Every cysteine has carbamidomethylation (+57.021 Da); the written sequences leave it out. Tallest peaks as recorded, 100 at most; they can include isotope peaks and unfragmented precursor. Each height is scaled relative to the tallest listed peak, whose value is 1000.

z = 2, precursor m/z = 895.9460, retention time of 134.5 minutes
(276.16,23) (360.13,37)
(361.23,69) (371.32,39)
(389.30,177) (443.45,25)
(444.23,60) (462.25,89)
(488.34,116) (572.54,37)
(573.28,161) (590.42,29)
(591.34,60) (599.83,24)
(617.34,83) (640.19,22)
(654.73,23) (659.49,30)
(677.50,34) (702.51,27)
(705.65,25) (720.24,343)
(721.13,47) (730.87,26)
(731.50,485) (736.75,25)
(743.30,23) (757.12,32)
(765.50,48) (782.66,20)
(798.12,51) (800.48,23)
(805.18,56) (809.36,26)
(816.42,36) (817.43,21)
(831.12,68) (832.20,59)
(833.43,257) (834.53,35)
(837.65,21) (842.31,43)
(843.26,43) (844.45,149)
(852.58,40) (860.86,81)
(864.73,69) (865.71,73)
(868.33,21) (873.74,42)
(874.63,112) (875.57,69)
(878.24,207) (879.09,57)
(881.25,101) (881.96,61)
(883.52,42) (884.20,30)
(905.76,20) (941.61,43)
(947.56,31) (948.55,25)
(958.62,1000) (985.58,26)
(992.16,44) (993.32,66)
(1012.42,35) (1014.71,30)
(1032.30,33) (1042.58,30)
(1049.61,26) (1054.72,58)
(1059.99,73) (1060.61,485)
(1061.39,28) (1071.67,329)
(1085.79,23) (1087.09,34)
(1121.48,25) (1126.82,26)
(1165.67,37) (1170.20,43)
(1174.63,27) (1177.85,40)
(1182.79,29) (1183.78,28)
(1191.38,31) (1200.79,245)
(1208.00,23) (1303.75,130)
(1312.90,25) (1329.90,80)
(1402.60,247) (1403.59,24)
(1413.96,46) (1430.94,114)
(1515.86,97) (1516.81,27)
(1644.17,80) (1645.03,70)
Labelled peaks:
- y2, 276.16
- y3, 389.30
- y4, 488.34
- y5, 617.34
- y6, 731.50
- y7, 844.45
- y8, 958.62
- y9, 1071.67
- y10, 1200.79
- y11, 1329.90
- y12, 1430.94
- b3, 361.23
- b4, 462.25
- b5, 591.34
- b6, 720.24
- b7, 833.43
- b8, 947.56
- b9, 1060.61
- b10, 1174.63
- b11, 1303.75
- b12, 1402.60
- b13, 1515.86
- y3-H2O, 371.32
- y8-NH3, 941.61
- y9-NH3, 1054.72
- y10-H2O, 1182.79
- b4-H2O, 444.23
- b5-H2O, 573.28
- b9-H2O, 1042.58
- b6 isotope, 721.13
- b7 isotope, 834.53
- b12 isotope, 1403.59
- b13 isotope, 1516.81
Potential peptides:
1. (carb)-SMVTEEINLNEVLEK (90%)
PTMs: carbamylation on the N-terminus
Molecular formula: C75H127N19O29S
Monoisotopic mass: 1789.8768 Da
Precursor error: +0.4 ppm
Protein's organism: Bacillus subtilis
Measured neutral mass: 1789.877 Da

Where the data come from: The sample originates from Bacillus subtilis subsp. subtilis str. 168. Sample details: strain: 168 trp+; material: cells; extract: Lys-C digest; method: LTQ Orbitrap Elite, CID. Fragmentation mode: CID. The fragment scans are low resolution (about ±0.5 m/z).